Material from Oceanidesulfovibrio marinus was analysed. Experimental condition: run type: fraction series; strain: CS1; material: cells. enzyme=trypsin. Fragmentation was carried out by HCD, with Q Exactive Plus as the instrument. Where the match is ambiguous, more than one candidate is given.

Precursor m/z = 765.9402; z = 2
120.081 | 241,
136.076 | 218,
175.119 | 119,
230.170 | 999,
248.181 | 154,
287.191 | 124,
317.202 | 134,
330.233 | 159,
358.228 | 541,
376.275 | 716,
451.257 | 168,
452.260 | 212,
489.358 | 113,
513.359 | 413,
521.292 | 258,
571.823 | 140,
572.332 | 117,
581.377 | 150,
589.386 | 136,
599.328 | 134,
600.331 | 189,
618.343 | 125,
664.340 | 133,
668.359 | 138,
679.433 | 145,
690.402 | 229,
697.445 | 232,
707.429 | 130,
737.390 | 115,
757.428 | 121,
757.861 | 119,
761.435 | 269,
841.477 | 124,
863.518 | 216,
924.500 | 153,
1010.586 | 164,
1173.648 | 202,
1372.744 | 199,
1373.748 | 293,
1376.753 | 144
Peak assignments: 120.081 Imm-F | 136.076 Imm-Y | 230.170 intact tag | 330.233 a1 | 358.228 b1 | 376.275 y1 | 489.358 y2 | 521.292 b2 | 668.359 b3 | 690.402 y3-NH3 | 707.429 y3 | 757.428 p-NH3^2 | 863.518 y5 | 1010.586 y6 | 1173.648 y7
Proposed sequence: [TMT6plex]-QYFGVW[Dioxidation]LK[TMT6plex]
Confidence: fairly confident, 90%
Chemical formula: C69[13C]8H113N13[15N]2O17 | Calculated mass: 1529.8648 Da | Precursor error: +0.7 ppm | Matched intensity: 51% | Cleavages seen: 6 of 7 | From protein: Uncharacterized protein (E8L03_18295, A0ABX6NKV3) | Protein positions: 51-58 | Measured neutral mass: 1529.866 Da